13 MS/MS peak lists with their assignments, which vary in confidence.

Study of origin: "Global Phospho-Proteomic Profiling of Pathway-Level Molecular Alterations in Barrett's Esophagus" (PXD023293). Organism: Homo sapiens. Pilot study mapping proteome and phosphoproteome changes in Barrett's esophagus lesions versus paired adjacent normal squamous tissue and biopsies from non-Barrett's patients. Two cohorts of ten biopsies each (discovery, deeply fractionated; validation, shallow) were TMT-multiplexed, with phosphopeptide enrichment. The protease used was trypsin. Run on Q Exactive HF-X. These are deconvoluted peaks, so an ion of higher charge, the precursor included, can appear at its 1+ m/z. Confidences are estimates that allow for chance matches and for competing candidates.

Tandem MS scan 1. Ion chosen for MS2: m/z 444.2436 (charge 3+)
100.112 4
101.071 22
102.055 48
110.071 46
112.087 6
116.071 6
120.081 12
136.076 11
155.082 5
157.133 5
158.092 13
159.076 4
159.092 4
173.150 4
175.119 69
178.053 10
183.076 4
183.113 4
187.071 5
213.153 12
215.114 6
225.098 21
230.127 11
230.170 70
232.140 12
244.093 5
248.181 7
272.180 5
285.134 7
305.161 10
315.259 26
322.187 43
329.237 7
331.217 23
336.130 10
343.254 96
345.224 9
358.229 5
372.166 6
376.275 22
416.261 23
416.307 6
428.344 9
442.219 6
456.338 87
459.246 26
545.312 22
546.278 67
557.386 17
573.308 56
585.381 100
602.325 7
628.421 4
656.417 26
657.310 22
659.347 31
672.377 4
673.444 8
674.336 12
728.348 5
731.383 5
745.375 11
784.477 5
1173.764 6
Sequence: [TMT6plex]-VDEVGGEALGR (firm, 99%)
Chemical formula: C53[13C]4H96N15[15N]O20
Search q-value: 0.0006
Ion assignments: imm E = 102.055, imm R-NH3 = 112.087, y1-NH3 = 158.092, y1 = 175.119, y2-NH3 = 215.114, intact tag = 230.170, y2 = 232.140, internal GGE = 244.093, b1 = 329.237, y3 = 345.224, y4 = 416.261, b3 = 573.308, y6 = 602.325, y7 = 659.347, b4 = 672.377

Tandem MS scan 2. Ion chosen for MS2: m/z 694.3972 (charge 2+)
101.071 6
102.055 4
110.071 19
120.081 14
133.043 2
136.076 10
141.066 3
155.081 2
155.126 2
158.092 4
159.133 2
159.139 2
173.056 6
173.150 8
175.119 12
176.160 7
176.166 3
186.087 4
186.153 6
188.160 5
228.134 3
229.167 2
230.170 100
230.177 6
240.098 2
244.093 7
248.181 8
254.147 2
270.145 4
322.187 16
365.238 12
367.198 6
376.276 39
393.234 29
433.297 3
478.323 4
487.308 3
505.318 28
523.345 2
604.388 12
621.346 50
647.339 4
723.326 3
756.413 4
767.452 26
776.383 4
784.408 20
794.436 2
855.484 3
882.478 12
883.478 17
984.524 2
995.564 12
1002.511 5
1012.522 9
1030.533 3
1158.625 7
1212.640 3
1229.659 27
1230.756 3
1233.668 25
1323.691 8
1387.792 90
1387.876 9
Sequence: [TMT6plex]-YLDYVEK[TMT6plex] (firm, 99%)
Chemical formula: C60[13C]8H104N10[15N]2O18
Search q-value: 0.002
Ion assignments: imm E = 102.055, imm Y = 136.076, intact tag = 230.170, a1 = 365.238, y1 = 376.276, b1 = 393.234, a2 = 478.323, y2-H2O = 487.308, y2 = 505.318, y3 = 604.388, b3 = 621.346, a4 = 756.413, y4 = 767.452, b4 = 784.408, a5 = 855.484, y5 = 882.478, b5 = 883.478, a6 = 984.524, y6 = 995.564, b6 = 1012.522, parent = 1387.792

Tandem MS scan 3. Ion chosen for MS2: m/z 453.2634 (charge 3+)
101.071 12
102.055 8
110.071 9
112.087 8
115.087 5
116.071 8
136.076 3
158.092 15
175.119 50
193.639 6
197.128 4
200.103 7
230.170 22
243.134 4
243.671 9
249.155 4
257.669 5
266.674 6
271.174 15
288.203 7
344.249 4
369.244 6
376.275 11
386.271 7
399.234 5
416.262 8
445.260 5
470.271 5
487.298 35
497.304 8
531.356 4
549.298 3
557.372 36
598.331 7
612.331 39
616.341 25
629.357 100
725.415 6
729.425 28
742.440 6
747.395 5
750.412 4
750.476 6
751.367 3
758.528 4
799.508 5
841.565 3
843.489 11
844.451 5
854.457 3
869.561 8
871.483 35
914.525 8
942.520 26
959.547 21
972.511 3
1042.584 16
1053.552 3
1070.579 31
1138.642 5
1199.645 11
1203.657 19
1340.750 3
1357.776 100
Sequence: [TMT6plex]-RQDLEAQIR (firm, 99%)
Chemical formula: C54[13C]4H101N18[15N]O18
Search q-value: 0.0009
Ion assignments: imm Q = 101.071, imm E = 102.055, imm R-NH3 = 112.087, y1-NH3 = 158.092, y1 = 175.119, b1++ = 193.639, internal AQ = 200.103, intact tag = 230.170, internal LE = 243.134, b2-NH3++ = 249.155, b2++ = 257.669, y2-NH3 = 271.174, y2 = 288.203, b1 = 386.271, y3-NH3 = 399.234, y3 = 416.262, y4-NH3 = 470.271, y4 = 487.298, b2-NH3 = 497.304, y5-H2O = 598.331, b3-NH3 = 612.331, y5 = 616.341, b3 = 629.357, b4-NH3 = 725.415, y6 = 729.425, b4 = 742.440, a5 = 843.489, y7 = 844.451, b5-NH3 = 854.457, b5 = 871.483, a6 = 914.525, b6 = 942.520, y8 = 972.511, a7 = 1042.584, b7-NH3 = 1053.552, b7 = 1070.579, parent = 1357.776

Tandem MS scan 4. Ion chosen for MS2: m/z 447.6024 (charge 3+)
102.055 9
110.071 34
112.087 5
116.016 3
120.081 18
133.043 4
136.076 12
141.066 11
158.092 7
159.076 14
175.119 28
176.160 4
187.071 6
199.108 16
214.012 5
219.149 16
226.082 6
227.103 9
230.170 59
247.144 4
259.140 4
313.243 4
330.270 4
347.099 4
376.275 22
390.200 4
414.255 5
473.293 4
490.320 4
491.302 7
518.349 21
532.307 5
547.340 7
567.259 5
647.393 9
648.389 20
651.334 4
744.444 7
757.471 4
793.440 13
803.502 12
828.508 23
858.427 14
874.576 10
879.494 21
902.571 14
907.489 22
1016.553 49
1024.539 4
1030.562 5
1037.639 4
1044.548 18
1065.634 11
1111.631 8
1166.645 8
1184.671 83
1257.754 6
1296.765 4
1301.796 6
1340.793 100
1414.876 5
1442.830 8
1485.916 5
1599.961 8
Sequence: [TMT6plex]-SEK[TMT6plex]VYTR (good, 90%)
Chemical formula: C54[13C]8H103N13[15N]2O17
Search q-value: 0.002
Ion assignments: imm E = 102.055, imm R-NH3 = 112.087, imm Y = 136.076, y1-NH3 = 158.092, y1 = 175.119, intact tag = 230.170, y2-NH3 = 259.140, b3 = 803.502, a4 = 874.576, b4 = 902.571, a5 = 1037.639, b5 = 1065.634, parent = 1340.793

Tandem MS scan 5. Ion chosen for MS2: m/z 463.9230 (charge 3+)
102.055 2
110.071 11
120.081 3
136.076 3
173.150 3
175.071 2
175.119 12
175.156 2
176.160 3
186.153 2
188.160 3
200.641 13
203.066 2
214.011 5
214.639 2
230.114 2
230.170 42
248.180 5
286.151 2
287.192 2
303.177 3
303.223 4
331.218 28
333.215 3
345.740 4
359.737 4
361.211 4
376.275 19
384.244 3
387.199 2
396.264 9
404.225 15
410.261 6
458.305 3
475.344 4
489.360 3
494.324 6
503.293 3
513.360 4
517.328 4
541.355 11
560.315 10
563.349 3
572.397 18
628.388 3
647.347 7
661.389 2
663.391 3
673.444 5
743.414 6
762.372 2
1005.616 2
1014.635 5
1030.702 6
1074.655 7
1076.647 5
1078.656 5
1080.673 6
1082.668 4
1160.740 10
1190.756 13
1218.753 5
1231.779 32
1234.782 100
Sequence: [TMT6plex]-TPLSDSGVTQR (firm, 99%)
Chemical formula: C55[13C]4H101N16[15N]O21
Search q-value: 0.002
Ion assignments: y1 = 175.119, intact tag = 230.170, y2-NH3 = 286.151, y2 = 303.177, a1 = 303.223, b1 = 331.218, y3-NH3 = 387.199, y3 = 404.225, b2-H2O = 410.261, y4 = 503.293, a3 = 513.360, b3 = 541.355, y5 = 560.315, b4 = 628.388, y6 = 647.347, b5 = 743.414, y7 = 762.372

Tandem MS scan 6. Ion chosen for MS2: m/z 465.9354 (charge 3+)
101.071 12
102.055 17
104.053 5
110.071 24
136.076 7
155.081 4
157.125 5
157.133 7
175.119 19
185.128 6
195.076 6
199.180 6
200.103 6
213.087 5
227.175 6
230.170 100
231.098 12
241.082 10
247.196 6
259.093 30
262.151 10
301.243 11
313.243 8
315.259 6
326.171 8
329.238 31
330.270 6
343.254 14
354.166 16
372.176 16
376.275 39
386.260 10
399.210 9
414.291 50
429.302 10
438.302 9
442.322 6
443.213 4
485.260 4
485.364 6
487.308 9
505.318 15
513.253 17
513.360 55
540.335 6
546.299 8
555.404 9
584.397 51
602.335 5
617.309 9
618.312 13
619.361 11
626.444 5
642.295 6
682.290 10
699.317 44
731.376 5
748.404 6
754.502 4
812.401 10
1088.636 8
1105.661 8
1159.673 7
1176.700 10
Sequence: [TMT6plex]-IAVALGENHSR (firm, 99%)
Chemical formula: C57[13C]4H103N18[15N]O18
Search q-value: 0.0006
Ion assignments: imm E = 102.055, imm H = 110.071, y1 = 175.119, intact tag = 230.170, y2 = 262.151, a1 = 315.259, b1 = 343.254, y3 = 399.210, b2 = 414.291, a3 = 485.364, y4 = 513.253, b3 = 513.360, b4 = 584.397, b10-H2O++ = 602.335, y5 = 642.295, y6-NH3 = 682.290, y6 = 699.317, b6 = 754.502, y7 = 812.401

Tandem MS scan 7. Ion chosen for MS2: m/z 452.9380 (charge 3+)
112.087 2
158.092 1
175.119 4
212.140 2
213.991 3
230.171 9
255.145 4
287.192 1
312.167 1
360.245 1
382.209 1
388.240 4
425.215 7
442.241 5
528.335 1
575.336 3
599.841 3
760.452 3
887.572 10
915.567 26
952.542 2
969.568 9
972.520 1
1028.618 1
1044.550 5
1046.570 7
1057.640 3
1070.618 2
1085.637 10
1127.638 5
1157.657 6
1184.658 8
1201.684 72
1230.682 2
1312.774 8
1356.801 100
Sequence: [TMT6plex]-GTPGEK[TMT6plex]GPR (good, 90%)
Chemical formula: C53[13C]8H103N15[15N]2O17
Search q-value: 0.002
Ion assignments: imm R-NH3 = 112.087, y1-NH3 = 158.092, y1 = 175.119, intact tag = 230.171, y2-NH3 = 255.145, b1 = 287.192, y3-NH3 = 312.167, a2 = 360.245, b2 = 388.240, y7-NH3 = 952.542, y7 = 969.568, b6 = 1028.618, a7 = 1057.640, y8 = 1070.618, b7 = 1085.637, parent = 1356.801

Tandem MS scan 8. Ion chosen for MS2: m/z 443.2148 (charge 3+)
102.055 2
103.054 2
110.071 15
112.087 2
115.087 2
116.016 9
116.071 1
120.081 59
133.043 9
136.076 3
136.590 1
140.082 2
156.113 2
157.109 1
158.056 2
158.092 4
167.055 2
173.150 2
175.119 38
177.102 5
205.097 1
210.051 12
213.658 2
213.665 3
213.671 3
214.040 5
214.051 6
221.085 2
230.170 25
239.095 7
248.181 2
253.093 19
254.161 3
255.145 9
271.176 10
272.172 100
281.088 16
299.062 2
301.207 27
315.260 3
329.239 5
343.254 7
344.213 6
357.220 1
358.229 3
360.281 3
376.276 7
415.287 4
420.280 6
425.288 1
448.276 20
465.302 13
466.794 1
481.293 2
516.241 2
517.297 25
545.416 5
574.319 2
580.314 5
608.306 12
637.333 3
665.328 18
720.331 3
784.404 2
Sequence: [TMT6plex]-AFC[Carbamidomethyl]GFEDPR (firm, 99%)
Chemical formula: C56[13C]4H87N14[15N]O17S
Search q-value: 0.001
Ion assignments: imm E = 102.055, imm R-NH3 = 112.087, imm F = 120.081, imm C(cam) = 133.043, y2++ = 136.590, y1-H2O = 157.109, y1-NH3 = 158.092, y1 = 175.119, internal GF-CO = 177.102, internal GF = 205.097, intact tag = 230.170, y2-H2O = 254.161, y2-NH3 = 255.145, y2 = 272.172, b1 = 301.207, a2 = 420.280, b2 = 448.276, y4 = 516.241, a3 = 580.314, b3 = 608.306, a4 = 637.333, b4 = 665.328, y6 = 720.331

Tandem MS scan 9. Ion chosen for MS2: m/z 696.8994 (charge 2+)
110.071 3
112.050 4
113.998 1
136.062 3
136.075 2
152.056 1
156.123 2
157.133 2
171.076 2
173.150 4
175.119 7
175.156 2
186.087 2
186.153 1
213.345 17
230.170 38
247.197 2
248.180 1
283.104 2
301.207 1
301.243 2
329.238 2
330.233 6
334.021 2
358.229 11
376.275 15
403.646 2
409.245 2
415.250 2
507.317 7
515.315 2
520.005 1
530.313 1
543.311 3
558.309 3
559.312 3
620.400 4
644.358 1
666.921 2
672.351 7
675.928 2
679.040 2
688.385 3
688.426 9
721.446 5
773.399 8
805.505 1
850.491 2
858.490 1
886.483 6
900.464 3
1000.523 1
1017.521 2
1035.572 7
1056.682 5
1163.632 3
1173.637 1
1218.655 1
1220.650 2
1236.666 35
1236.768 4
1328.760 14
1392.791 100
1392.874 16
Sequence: [TMT6plex]-QGQETIMK[TMT6plex] (firm, 99%)
Chemical formula: C54[13C]8H107N13[15N]2O18S
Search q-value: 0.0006
Ion assignments: intact tag = 230.170, a1 = 330.233, b1 = 358.229, y1 = 376.275, b2 = 415.250, y2 = 507.317, a3 = 515.315, b3 = 543.311, y3 = 620.400, a4 = 644.358, b4 = 672.351, parent-NH3++ = 688.385, y4 = 721.446, b5 = 773.399, y5 = 850.491, a6 = 858.490, b6 = 886.483, b7 = 1017.521, y7 = 1035.572, parent = 1392.791

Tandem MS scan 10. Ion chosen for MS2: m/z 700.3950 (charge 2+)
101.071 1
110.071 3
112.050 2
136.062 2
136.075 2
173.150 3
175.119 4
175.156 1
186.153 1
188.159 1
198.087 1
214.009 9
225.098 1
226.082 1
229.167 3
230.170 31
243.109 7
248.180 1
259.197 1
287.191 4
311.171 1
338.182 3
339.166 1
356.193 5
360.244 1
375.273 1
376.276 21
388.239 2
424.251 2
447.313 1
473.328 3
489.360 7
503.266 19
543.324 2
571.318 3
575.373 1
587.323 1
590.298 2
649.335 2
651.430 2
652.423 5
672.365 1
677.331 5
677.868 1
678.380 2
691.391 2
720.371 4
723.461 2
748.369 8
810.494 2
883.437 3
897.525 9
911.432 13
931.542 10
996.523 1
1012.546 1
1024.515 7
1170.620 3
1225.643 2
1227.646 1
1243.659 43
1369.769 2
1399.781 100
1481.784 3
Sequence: [TMT6plex]-GTDSSAYIK[TMT6plex] (firm, 99%)
Chemical formula: C56[13C]8H104N12[15N]2O20
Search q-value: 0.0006
Ion assignments: imm Y = 136.075, intact tag = 230.170, a1 = 259.197, b1 = 287.191, a2 = 360.244, y1 = 376.276, b2 = 388.239, y2 = 489.360, b3 = 503.266, b4 = 590.298, a5 = 649.335, y3 = 652.423, b5 = 677.331, parent-H2O++ = 691.391, a6 = 720.371, y4 = 723.461, b6 = 748.369, y5 = 810.494, a7 = 883.437, y6 = 897.525, b7 = 911.432, a8 = 996.523, y7 = 1012.546, b8 = 1024.515, parent = 1399.781

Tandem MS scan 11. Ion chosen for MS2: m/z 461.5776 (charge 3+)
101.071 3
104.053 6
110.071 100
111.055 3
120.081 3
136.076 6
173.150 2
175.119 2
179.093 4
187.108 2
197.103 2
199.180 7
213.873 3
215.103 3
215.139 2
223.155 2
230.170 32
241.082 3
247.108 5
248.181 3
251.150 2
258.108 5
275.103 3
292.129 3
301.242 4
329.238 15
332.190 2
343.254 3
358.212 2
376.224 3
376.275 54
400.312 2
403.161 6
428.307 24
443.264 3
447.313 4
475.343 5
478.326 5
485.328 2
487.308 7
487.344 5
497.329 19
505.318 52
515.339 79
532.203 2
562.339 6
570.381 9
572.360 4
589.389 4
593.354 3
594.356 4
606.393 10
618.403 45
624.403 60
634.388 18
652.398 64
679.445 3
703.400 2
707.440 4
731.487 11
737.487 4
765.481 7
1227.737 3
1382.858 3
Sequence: [Acetyl]-MTQELSFQK[TMT6plex] (tentative, 60%)
Ion assignments: imm Q = 101.071, imm M = 104.053, imm F = 120.081, intact tag = 230.170, a2 = 247.108, b2 = 275.103, y1 = 376.275, b3 = 403.161, y2-NH3 = 487.308, b4 = 532.203, y3-NH3 = 634.388

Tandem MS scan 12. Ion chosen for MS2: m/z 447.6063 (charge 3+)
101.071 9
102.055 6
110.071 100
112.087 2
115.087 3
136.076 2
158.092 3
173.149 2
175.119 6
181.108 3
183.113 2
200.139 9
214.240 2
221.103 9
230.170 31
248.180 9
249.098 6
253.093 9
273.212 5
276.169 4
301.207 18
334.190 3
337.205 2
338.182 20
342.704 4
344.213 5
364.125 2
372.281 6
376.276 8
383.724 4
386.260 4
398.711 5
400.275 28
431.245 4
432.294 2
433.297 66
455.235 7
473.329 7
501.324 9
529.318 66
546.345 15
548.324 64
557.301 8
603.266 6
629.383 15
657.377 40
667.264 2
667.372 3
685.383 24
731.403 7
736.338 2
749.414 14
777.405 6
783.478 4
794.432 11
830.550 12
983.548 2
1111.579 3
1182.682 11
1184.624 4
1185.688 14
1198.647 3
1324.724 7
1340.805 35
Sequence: [TMT6plex]-NSPRPSPK[TMT6plex] (good, 90%)
Chemical formula: C53[13C]8H103N15[15N]2O16
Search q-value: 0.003
Ion assignments: imm R-NH3 = 112.087, intact tag = 230.170, b4-NH3++ = 334.190, b4++ = 342.704, b1 = 344.213, y1 = 376.276, b2 = 431.245, y2 = 473.329, b4-NH3 = 667.372, parent = 1340.805

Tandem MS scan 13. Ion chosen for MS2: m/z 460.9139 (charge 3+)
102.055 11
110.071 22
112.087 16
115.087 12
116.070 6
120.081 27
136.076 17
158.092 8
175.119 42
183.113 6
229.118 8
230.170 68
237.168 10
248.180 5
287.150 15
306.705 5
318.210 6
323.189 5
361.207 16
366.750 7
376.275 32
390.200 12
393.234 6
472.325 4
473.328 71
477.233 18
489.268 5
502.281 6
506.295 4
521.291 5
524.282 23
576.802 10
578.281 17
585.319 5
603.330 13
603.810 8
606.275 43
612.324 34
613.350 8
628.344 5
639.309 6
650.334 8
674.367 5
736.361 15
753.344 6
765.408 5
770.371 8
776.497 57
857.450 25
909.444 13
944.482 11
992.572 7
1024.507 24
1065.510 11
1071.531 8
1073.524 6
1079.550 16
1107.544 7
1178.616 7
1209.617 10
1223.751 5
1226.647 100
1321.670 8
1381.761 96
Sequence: [TMT6plex]-MQRPDSYVR (firm, 99%)
Chemical formula: C56[13C]4H98N17[15N]O17S
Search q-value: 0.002
Ion assignments: imm R-NH3 = 112.087, imm Y = 136.076, y1-NH3 = 158.092, y1 = 175.119, intact tag = 230.170, b3++ = 323.189, b1 = 361.207, b2 = 489.268, y4 = 524.282, b8++ = 603.810, b3-NH3 = 628.344, y5 = 639.309, y6 = 736.361, b5 = 857.450, b6 = 944.482, a7 = 1079.550, b7 = 1107.544